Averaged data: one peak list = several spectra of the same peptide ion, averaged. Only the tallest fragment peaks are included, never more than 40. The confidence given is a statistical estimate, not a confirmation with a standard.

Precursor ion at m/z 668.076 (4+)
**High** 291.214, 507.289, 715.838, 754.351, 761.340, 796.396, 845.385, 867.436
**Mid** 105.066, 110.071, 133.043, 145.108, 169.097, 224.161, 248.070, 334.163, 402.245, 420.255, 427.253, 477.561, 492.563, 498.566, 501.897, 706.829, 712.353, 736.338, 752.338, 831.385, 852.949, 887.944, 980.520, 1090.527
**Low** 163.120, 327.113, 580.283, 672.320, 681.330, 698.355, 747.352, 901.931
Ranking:
  (+144.10)-RGS(+79.97)PAFLHSPSC(+57.02)PAIISC(+57.02)SEK(+144.10) (low)
  (+144.10)-RGSPAFLHS(+79.97)PSC(+57.02)PAIISC(+57.02)SEK(+144.10) (very low)
The doubt is over which residue is modified.
From protein: Myosin light chain kinase 2, skeletal/cardiac muscle (Mylk2, Q8VCR8) | Protein positions: 159-179 | Protein's organism: Mus musculus
Fragment ions (top candidate): 291.214: y1+, 420.255: y2+, 507.289: y3+, 334.163: y4++, 754.351: y5+, 867.436: y6+, 980.520: y7+, 1090.527: b8+, 681.330: b11++, 761.340: b12++, 845.385: b14++, 901.931: b15++, 402.245: y2-H2O+, 736.338: y5-H2O+, 427.253: b3-H3PO4+, 580.283: b9-H2O++, 672.320: b11-H2O++, 712.353: b12-H3PO4++, 752.338: b12-H2O++, 796.396: b14-H3PO4++, 852.949: b15-H3PO4++, 169.097: internal PA, 248.070: internal SC(+57.02), 110.071: imm. H, 133.043: imm. C(cam), 145.108: whole tag

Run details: Sample from Mus musculus. Acquired with HCD fragmentation.